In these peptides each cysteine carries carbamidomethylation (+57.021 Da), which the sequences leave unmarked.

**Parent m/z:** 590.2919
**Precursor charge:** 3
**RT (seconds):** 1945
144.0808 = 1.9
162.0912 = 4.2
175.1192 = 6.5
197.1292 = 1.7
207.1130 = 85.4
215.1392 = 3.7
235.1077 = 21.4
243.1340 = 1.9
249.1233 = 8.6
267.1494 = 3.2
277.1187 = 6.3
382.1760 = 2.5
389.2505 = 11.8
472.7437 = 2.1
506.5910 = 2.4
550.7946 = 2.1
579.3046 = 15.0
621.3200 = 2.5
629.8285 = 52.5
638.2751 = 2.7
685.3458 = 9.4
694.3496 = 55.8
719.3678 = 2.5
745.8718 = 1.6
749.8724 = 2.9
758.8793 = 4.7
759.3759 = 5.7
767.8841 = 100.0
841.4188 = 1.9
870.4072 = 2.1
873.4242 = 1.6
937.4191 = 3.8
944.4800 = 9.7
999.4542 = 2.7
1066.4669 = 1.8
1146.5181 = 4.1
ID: SFFETGRPQSQDTLR, very high
Chemical formula: C76H117N23O26
Theoretical neutral mass: 1767.8540 Da
Precursor mass error: -0.1 ppm
Share of listed intensity explained: 92%
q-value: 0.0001
Protein's organism: Synechocystis sp.
Neutral mass: 1767.854 Da
Stretches of unproven order: P8-Q9, S10-D12, T13-L14
Peak annotations:
175.1192 → y1
389.2505 → y3
719.3678 → y6
944.4800 → y8
472.7437 → y8(2+)
550.7946 → y9(2+)
579.3046 → y10(2+)
629.8285 → y11(2+)
694.3496 → y12(2+)
767.8841 → y13(2+)
841.4188 → y14(2+)
235.1077 → b2
382.1760 → b3
621.3200 → y11-17(2+)
685.3458 → y12-18(2+)
758.8793 → y13-18(2+)
759.3759 → y13-17(2+)
207.1130 → a2
197.1292 → internal TL-18
215.1392 → internal TL
249.1233 → internal FE-28
277.1187 → internal FE

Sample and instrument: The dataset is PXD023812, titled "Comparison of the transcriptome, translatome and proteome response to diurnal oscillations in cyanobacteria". Sample species: Synechocystis sp. PCC 6803 substr. GT-I. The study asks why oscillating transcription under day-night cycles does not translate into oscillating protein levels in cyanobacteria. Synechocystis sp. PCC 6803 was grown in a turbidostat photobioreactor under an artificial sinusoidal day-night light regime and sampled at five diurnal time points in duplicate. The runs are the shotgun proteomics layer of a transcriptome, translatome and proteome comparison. Recorded for this sample: strain: PCC 6803 substrain GT-I; material: cells; medium: BG-11; setting: turbidostat photobioreactor, artificial day-night light regime, 7% CO2. Peptides were generated by digestion with trypsin. Mass spectrometer Q Exactive HF, fragmentation HCD.